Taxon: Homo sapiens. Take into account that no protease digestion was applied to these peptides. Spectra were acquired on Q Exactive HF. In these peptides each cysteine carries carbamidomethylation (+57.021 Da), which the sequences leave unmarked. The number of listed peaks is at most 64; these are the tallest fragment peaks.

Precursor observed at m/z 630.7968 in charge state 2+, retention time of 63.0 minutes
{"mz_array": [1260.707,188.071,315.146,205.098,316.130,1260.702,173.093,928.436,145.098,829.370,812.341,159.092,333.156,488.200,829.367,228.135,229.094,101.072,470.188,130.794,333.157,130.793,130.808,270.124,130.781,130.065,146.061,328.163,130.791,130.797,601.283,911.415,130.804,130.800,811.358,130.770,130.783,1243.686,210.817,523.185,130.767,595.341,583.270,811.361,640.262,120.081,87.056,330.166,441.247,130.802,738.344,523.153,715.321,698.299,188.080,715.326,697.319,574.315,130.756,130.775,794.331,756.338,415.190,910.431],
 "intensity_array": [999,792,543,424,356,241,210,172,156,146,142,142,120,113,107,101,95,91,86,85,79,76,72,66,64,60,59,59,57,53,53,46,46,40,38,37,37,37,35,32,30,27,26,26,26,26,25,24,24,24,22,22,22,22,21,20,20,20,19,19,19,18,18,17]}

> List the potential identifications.
TAEGEINNVQW 0.99

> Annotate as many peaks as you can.
y(1) = 205.098 | y(2) = 333.156 | b(2) = 173.093 | b(5) = 488.200 | b(6) = 601.283 | b(7) = 715.326 | b(8) = 829.367 | b(9) = 928.436 | y(2)-18 = 315.146 | y(2)-17 = 316.130 | b(5)-18 = 470.188 | b(6)-18 = 583.270 | b(7)-18 = 697.319 | b(7)-17 = 698.299 | b(8)-18 = 811.358 | b(8)-17 = 812.341 | b(9)-18 = 910.431 | b(9)-17 = 911.415 | a(2) = 145.098 | internal-NNV = 328.163 | internal-INNV = 441.247 | imm(N) = 87.056 | imm(Q) = 101.072 | imm(W) = 159.092

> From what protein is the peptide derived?
DDB1- and CUL4-associated factor 7 (DCAF7, P61962), residues 311 to 321.

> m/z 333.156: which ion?
Peak at m/z 333.156, assigned y(2): the last 2 residues (QW), charge 1+.

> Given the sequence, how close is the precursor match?
The calculated value is m/z 630.7964, and the resulting error is +0.6 ppm.